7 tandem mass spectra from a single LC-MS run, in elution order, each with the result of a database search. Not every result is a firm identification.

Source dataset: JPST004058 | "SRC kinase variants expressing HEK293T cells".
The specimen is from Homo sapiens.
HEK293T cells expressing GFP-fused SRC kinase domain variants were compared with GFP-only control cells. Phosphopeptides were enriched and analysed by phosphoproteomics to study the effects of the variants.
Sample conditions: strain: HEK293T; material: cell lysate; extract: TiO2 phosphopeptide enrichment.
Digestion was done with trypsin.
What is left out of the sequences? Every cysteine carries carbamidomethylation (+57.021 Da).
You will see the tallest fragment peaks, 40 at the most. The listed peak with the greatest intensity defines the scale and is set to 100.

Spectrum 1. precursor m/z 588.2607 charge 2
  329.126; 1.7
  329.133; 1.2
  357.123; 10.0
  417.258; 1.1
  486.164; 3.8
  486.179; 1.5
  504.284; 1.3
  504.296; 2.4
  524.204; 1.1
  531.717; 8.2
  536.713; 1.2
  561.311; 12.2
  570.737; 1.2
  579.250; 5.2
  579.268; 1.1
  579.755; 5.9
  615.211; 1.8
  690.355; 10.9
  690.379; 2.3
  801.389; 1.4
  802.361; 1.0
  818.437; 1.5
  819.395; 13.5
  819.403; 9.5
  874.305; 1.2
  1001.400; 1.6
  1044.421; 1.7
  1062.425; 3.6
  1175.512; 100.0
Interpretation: LY(ph)EEGSNKR
Confidence: near certain, 99%
Other contenders: -
Mass error: +4.1 ppm
Taxon: Homo sapiens
Residues whose order the peaks leave open: G5-S6, N7-K8
Annotated peaks: 329.126: a2, 357.123: b2, 417.258: y3, 486.164: b3, 531.717: y8²⁺, 561.311: y5, 579.250: precursor-H2O²⁺, 579.755: precursor-H2O²⁺ isotope, 615.211: b4, 690.355: y6, 801.389: y7-H2O, 819.395: y7, 1001.400: b8, 1044.421: y8-H2O, 1062.425: y8, 1175.512: precursor

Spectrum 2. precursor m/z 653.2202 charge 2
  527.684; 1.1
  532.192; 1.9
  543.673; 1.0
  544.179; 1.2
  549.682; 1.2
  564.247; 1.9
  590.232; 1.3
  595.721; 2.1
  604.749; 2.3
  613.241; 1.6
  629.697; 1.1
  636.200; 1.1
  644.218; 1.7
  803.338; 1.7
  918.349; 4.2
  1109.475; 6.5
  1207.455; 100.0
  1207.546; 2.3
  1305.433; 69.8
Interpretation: GYS(ph)DRDGY(ph)GR
Confidence: long shot, 30%
Other contenders: GY(ph)SDRDGY(ph)GR (long shot, 25%)
These differ only in where the modification sits.
Annotated peaks, assuming the first: 532.192: y4, 644.218: precursor-H2O²⁺, 918.349: y7, 1305.433: precursor

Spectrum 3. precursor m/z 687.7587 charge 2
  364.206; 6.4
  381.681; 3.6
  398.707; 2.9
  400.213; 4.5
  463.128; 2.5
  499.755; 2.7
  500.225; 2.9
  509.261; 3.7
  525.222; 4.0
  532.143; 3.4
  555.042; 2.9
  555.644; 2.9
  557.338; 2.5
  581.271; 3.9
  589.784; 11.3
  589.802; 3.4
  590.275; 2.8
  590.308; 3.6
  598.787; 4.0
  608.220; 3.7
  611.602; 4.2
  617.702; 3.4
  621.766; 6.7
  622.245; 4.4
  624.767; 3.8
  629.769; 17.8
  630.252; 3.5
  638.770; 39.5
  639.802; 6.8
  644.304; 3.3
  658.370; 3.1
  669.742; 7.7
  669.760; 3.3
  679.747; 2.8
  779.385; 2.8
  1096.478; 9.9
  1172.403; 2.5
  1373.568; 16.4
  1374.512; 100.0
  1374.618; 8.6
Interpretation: (pyro)-QS(ph)PSSS(ph)PTRER
Confidence: toss-up, 40%
Other contenders: (pyro)-QS(ph)PSS(ph)SPTRER (long shot, 35%); (pyro)-QS(ph)PS(ph)SSPTRER (long shot, 10%); (pyro)-QS(ph)PSSSPT(ph)RER (long shot, 5%)
These differ only in where the modification sits.
Taxon: Homo sapiens
Annotated peaks, assuming the first: 463.128: b4, 499.755: y9-H3PO4²⁺, 500.225: y8²⁺, 532.143: b5-H2O, 638.770: precursor-H3PO4²⁺, 658.370: y5, 1096.478: y9, 1374.512: precursor

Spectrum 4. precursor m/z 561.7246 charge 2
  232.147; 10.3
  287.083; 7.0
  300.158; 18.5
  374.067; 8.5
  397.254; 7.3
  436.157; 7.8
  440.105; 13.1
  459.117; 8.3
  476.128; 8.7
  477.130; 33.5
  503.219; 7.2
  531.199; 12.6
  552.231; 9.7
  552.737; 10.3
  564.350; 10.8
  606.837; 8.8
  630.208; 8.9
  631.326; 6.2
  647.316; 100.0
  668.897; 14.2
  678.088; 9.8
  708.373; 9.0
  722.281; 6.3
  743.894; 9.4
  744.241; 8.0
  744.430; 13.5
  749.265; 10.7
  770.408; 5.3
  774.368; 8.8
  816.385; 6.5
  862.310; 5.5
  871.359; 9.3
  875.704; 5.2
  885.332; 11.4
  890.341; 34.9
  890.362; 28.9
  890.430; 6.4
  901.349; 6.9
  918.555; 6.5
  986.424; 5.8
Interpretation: TMY(ph)PGSCVK
Confidence: very likely, 90%
Other contenders: -
Mass error: +5.3 ppm
Taxon: Homo sapiens
Residues whose order the peaks leave open: T1-M2, P4-G5, S6-K9
Annotated peaks: 476.128: b3, 630.208: b5, 647.316: y6, 890.341: y7

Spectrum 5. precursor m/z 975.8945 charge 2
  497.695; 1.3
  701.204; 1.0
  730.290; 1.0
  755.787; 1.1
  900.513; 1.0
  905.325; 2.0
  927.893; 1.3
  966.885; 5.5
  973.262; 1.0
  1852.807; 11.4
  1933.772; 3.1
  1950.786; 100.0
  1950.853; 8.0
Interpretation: SVY(ph)ATMGDHENRS(ph)PVK
Confidence: long shot, 30%
Other contenders: S(ph)VYATMGDHENRS(ph)PVK (long shot, 20%); SVYAT(ph)MGDHENRS(ph)PVK (long shot, 5%)
These differ only in where the modification sits.
Annotated peaks, assuming the first: 755.787: b13-H3PO4²⁺, 905.325: b8, 966.885: precursor-H2O²⁺, 1950.786: precursor

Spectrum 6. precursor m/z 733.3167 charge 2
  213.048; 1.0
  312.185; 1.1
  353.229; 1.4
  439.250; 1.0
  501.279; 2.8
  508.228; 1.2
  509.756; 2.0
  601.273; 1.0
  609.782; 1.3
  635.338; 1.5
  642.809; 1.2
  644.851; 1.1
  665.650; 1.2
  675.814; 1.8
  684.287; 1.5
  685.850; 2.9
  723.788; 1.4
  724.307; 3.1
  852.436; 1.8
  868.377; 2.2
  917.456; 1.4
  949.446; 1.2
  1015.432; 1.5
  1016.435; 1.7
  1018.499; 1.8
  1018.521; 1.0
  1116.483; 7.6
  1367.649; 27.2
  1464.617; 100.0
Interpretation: IRT(ph)PSYS(ph)PTQR
Confidence: toss-up, 40%
Other contenders: IRT(ph)PSY(ph)SPTQR (long shot, 10%); IRT(ph)PS(ph)YSPTQR (long shot, 10%)
These differ only in where the modification sits.
Annotated peaks, assuming the first: 353.229: b3-H3PO4, 501.279: y4, 724.307: precursor-H2O²⁺, 917.456: y8-H3PO4, 1015.432: y8, 1016.435: y8 isotope

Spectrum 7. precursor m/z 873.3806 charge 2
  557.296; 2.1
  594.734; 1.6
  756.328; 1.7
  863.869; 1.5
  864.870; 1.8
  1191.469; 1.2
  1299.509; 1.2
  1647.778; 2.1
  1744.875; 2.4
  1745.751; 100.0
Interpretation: FSEIY(ph)HNINADQSK
Confidence: long shot, 35%
Other contenders: FSEIYHNINADQS(ph)K (long shot, 20%)
These differ only in where the modification sits.
Annotated peaks, assuming the first: 756.328: y12²⁺, 864.870: precursor-NH3²⁺, 1745.751: precursor